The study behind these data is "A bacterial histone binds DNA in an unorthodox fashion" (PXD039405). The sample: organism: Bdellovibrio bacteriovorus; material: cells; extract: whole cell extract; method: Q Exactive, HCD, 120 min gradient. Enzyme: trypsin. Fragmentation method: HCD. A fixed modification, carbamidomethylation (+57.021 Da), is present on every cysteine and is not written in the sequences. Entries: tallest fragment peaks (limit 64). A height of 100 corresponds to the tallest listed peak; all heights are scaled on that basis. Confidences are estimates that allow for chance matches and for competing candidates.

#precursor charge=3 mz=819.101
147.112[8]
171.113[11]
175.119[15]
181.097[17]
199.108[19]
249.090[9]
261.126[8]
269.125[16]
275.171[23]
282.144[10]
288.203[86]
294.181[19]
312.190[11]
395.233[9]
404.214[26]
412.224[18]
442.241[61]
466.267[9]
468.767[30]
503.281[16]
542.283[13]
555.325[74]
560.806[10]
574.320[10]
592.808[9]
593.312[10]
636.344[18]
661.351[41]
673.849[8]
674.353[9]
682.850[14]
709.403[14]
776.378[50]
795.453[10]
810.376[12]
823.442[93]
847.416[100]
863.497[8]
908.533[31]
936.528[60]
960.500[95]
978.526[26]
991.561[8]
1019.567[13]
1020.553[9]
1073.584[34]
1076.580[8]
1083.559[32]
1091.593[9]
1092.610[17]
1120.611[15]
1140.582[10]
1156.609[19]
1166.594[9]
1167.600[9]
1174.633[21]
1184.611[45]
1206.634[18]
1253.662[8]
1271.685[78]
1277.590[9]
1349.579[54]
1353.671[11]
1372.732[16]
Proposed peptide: RLGDLPGNLM(+15.99)TPTILADSAVEGAK - 0.99
Bond coverage: 18 of 23
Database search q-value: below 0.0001
Protein: Probable cytosol aminopeptidase (pepA, Q6MH10)
Peak identities: 147.112 [y1], 275.171 [y3], 404.214 [y4], 503.281 [y5], 574.320 [y6], 661.351 [y7], 776.378 [y8], 847.416 [y9], 960.500 [y10], 1073.584 [y11], 1174.633 [y12], 1271.685 [y13], 636.344 [y13++], 1372.732 [y14], 442.241 [b4], 555.325 [b5], 709.403 [b7], 823.442 [b8], 412.224 [b8++], 936.528 [b9], 468.767 [b9++], 1083.559 [b10], 542.283 [b10++], 1184.611 [b11], 592.808 [b11++], 1019.567 [b10-CH4SO], 1120.611 [b11-CH4SO], 1166.594 [b11-H2O], 682.850 [b13-H2O++], 795.453 [a8], 908.533 [a9], 1156.609 [a11], 171.113 [internal LG], 181.097 [internal TP-H2O], 199.108 [internal TP], 249.090 [internal M(+15.99)T], 261.126 [internal LM(+15.99)], 269.125 [internal PGN], 312.190 [internal PTI], 593.312 [b11++ iso1], 1167.600 [b11-H2O iso1]
Likely co-fragmented peptide: TAIM(+15.99)DIDIQGVATFK (2+), giving 294.181 [y2], 466.267 [y4], 863.497 [y8], 978.526 [y9], 1206.634 [y11], 1353.671 [y12]